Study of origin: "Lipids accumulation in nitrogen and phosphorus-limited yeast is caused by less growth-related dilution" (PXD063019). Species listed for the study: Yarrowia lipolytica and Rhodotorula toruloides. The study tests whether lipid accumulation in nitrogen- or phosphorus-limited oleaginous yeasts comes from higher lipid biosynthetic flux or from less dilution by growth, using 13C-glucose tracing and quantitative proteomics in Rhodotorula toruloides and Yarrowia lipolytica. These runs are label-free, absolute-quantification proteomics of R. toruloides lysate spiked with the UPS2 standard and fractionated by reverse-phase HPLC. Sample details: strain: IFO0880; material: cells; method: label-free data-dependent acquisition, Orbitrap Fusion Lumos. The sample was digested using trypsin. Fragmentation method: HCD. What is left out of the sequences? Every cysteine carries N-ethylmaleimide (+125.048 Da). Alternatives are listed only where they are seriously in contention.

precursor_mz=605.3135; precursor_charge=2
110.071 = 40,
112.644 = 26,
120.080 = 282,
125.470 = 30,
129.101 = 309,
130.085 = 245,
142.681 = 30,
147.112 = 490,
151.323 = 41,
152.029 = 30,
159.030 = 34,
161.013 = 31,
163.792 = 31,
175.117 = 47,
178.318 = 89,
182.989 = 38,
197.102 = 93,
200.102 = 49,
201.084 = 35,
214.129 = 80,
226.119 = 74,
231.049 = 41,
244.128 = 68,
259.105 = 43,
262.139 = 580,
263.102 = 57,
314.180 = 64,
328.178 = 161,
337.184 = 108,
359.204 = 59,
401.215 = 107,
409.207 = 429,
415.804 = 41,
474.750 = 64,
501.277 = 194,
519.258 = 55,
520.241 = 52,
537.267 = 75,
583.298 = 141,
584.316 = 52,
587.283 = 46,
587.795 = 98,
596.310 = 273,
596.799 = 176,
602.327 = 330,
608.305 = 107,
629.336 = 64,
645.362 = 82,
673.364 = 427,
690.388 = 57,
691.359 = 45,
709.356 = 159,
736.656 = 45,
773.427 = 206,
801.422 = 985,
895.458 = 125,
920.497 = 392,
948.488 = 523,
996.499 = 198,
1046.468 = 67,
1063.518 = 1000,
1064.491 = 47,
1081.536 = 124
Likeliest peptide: GRTSVTAQFDK (confidence 0.99)
Chemical formula: C51H84N16O18; Monoisotopic mass: 1208.6149 Da; Intensity explained: 84%; Bonds covered: 8 of 10; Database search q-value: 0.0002; Residues whose order the peaks leave open: G1-R2, S4-V5
Matched peaks:
* 120.080 = immonium F
* 129.101 = y1-H2O
* 130.085 = y1-NH3
* 147.112 = y1
* 197.102 = b2-NH3
* 200.102 = int AQ
* 214.129 = b2
* 244.128 = y2-H2O
* 262.139 = y2
* 263.102 = int FD
* 328.178 = b7-H2O^2+
* 337.184 = b7^2+
* 401.215 = b8^2+
* 409.207 = y3
* 474.750 = b9^2+
* 501.277 = b5
* 519.258 = y4-H2O
* 520.241 = y4-NH3
* 537.267 = y4
* 584.316 = b6-H2O
* 596.310 = p-H2O^2+
* 596.799 = p-NH3^2+
* 602.327 = b6
* 608.305 = y5
* 673.364 = b7
* 709.356 = y6
* 773.427 = a8
* 801.422 = b8
* 895.458 = y8
* 920.497 = a9
* 948.488 = b9
* 996.499 = y9
* 1063.518 = b10